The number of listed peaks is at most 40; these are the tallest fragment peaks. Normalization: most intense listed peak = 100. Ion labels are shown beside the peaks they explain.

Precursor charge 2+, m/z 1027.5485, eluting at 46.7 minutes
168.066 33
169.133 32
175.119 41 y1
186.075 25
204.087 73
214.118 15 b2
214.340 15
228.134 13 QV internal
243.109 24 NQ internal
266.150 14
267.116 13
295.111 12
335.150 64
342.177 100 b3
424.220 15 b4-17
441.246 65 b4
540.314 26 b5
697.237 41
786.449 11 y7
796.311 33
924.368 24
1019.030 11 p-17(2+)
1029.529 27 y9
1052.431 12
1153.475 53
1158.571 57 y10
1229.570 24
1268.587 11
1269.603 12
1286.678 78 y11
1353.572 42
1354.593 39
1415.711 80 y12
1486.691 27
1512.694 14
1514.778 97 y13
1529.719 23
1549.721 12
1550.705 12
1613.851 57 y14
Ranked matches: {"VNQVVVEKENEANAELIR": "50%", "VNQVVVEKENEANAELLR": "50%"}
Leucine and isoleucine cannot be told apart here.
Measured neutral mass: 2053.082 Da

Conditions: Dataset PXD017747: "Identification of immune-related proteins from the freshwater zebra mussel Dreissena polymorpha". Sample from Dreissena polymorpha. The digestion used trypsin. Recorded on Q Exactive HF.